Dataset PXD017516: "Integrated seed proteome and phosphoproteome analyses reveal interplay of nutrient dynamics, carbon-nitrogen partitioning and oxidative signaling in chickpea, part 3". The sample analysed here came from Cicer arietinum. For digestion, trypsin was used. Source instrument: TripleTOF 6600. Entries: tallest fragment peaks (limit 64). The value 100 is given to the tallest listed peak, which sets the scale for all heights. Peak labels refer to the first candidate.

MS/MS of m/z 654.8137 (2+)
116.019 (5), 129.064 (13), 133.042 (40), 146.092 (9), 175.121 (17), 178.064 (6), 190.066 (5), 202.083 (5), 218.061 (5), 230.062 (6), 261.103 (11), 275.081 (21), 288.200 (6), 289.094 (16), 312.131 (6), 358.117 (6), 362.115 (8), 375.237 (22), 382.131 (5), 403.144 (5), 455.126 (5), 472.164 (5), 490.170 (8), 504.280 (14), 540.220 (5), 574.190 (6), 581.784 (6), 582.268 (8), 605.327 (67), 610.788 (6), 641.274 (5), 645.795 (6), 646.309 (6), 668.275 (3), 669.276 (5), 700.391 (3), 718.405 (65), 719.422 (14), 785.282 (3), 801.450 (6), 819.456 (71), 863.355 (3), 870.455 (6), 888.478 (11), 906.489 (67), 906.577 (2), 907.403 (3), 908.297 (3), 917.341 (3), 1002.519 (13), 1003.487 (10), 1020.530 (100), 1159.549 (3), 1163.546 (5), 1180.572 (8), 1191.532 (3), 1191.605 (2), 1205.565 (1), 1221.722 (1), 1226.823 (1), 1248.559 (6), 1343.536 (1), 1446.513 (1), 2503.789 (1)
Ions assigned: 175.121 [y1]; 288.200 [y2]; 375.237 [y3]; 504.280 [y4]; 605.327 [y5]; 718.405 [y6]; 819.456 [y7]; 906.489 [y8]; 1020.530 [y9]; 1180.572 [y10]; 129.064 [b2]; 289.094 [b3]; 403.144 [b4]; 490.170 [b5]; 700.391 [y6-H2O]; 801.450 [y7-H2O]; 888.478 [y8-H2O]; 1002.519 [y9-H2O]; 1003.487 [y9-NH3]; 1163.546 [y10-NH3]; 581.784 [y10-H2O²⁺]; 582.268 [y10-NH3²⁺]; 610.788 [y11-NH3²⁺]; 472.164 [b5-H2O]; 574.190 [b6-NH3]; 261.103 [a3]; 646.309 [p-NH3²⁺]; 190.066 [internal GC(+57.02)-CO]; 202.083 [internal NS]; 218.061 [internal GC(+57.02)]; 275.081 [internal C(+57.02)N]; 362.115 [internal C(+57.02)NS]; 133.042 [immonium C(cam)]
Assignment: AGC(+57.02)NSTITESLR
Est. probability: 99%
Molecular formula: C51H89N17O21S | Error: -0.9 ppm | Intensity explained: 83% | Cleavages seen: 10 of 11 | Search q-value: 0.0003 | From protein: Uncharacterized protein At2g38710 (LOC101513156, A0A1S2XZV4) | Location: 159-170